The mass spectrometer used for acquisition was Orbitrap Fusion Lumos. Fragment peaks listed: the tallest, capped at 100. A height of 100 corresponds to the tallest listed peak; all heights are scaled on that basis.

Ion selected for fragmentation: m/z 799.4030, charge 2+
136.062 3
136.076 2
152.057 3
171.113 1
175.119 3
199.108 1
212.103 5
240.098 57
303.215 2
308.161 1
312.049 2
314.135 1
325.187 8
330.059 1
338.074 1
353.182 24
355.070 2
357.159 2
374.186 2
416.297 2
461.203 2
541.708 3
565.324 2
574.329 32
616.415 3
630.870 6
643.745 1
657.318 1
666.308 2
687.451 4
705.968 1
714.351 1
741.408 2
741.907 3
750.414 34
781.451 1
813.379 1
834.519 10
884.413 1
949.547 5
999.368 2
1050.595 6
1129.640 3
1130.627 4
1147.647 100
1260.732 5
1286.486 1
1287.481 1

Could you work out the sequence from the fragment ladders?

For precursor m/z 799.4030 and charge 2+: neutral mass 1596.791 Da.

Reading the y ions from the C-terminus, with water plus a proton (19.018) as the start:
y1 175.119: +156.101 = R
y2 303.215: +128.096 = K
y3 416.297: +113.082 = L/I
y5 616.415: +200.118 = a gap (could be L/I + S, or T + V, in either order)
y6 687.451: +71.036 = A
y7 834.519: +147.068 = F
y8 949.547: +115.028 = D
y9 1050.595: +101.048 = T
y10 1147.647: +97.052 = P
y11 1260.732: +113.085 = L/I
What remains between the final y ion and the whole peptide (MH+)? 337.07 = an unread stretch

Sequence with mass gaps: [gap 337.07]LPTDFA[gap 200.118]LKR. Leu and Ile weigh the same, so both are written L.

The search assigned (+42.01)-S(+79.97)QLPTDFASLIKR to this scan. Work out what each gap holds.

337.07: (+42.01)-S(+79.97)Q, 337.068 by calculation
200.118: SL, 200.116 by calculation
Peptide mass: 1596.791 Da (calculated).

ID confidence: 0.99
Explained peaks: y1 +R = 175.119, y2 +K = 303.215, y3 +I = 416.297, y5 +SL = 616.415, y6 +A = 687.451, y7 +F = 834.519, y8 +D = 949.547, y9 +T = 1050.595, y10 +P = 1147.647, y10^2+ = 574.329, y11 +L = 1260.732, y11^2+ = 630.870, b2 +(+42.01)-S(+79.97)Q = 338.074, y10-H2O = 1129.640, y10-NH3 = 1130.627, y10-H2O^2+ = 565.324, b2-H3PO4 = 240.098, b3-H3PO4 = 353.182, b6-H3PO4 = 666.308, b7-H3PO4 = 813.379, b8-H3PO4 = 884.413, precursor-H3PO4^2+ = 750.414, int PT-CO = 171.113, int PT = 199.108, int PTD = 314.135, int PTDF = 461.203